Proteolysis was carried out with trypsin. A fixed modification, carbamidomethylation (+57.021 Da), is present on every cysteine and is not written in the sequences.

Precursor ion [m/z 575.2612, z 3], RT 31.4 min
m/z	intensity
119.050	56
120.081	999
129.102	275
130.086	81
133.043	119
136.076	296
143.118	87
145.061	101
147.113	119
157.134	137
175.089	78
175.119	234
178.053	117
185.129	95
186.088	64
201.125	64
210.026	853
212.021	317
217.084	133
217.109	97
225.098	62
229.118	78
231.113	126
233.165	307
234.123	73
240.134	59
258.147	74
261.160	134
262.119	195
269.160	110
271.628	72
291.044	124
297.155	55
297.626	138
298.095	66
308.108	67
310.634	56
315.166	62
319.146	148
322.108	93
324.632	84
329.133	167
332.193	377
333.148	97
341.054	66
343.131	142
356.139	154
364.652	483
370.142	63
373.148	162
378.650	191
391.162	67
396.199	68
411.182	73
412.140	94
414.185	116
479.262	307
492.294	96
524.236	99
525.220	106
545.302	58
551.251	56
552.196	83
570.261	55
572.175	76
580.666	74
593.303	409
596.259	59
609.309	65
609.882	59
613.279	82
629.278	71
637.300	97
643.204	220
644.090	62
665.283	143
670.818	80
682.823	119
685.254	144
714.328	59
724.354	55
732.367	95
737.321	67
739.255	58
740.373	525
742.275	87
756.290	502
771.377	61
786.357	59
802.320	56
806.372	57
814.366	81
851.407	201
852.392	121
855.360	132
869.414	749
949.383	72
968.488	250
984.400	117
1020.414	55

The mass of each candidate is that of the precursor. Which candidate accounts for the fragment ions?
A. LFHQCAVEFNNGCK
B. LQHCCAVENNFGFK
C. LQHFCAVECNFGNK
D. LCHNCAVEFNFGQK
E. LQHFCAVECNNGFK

It's D: LCHNCAVEFNFGQK.

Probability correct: 0.99
Fragment ions: {"120.081": "imm(F)", "129.102": "y1-H2O", "130.086": "y1-NH3", "133.043": "imm(C(cam))", "147.113": "y1", "240.134": "y4^2", "258.147": "y2-NH3", "297.155": "y5^2", "315.166": "y3-NH3", "332.193": "y3", "343.131": "b5^2", "373.148": "internal-EFN-H2O", "378.650": "b6^2", "391.162": "internal-EFN", "411.182": "b3", "412.140": "internal-CHN", "479.262": "y4", "525.220": "b4", "572.175": "internal-CHNC", "593.303": "y5", "685.254": "b5", "740.373": "y6", "756.290": "b6", "851.407": "y7-H2O", "852.392": "y7-NH3", "855.360": "b7", "869.414": "y7", "968.488": "y8", "984.400": "b8"}